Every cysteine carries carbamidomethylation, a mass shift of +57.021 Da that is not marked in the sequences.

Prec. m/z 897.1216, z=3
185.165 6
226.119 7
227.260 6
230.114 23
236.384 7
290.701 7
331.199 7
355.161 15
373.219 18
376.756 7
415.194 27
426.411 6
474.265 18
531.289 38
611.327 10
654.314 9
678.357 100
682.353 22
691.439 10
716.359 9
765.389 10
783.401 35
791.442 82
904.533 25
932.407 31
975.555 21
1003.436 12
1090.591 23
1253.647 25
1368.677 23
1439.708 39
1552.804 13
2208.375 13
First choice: TQNAPVATPQELADYDAIIFGTPTR
Assignment confidence: confident, 99%
Lower-ranked matches: -
Molecular formula: C119H185N31O40
Theoretical neutral mass: 2688.3395 Da
Backbone bonds with an ion: 16 of 24
Observed mass: 2688.343 Da
Stretches of unproven order: T1-Q2, N3-A4, P5-A7, P9-E11, P23-R25
Ions assigned: [(226.119, "int. PQ"), (230.114, "b2"), (355.161, "int. PQE"), (373.219, "y3"), (415.194, "b4"), (474.265, "y4"), (531.289, "y5"), (654.314, "int. PQELAD"), (678.357, "y6"), (682.353, "b7"), (765.389, "b8-18"), (783.401, "b8"), (791.442, "y7"), (904.533, "y8"), (975.555, "y9"), (1090.591, "y10"), (1253.647, "y11"), (1368.677, "y12"), (1439.708, "y13"), (1552.804, "y14")]

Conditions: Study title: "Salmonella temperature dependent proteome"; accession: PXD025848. The analysed material came from Salmonella enterica subsp. enterica serovar Typhimurium str. 14028S. Sample conditions: strain: 14028s (NCTC 12023); genotype: wild type; material: whole cell lysate; treatment: growth temperature 20 °C; medium: LB medium. Digestion enzyme: trypsin. Instrument = Q Exactive.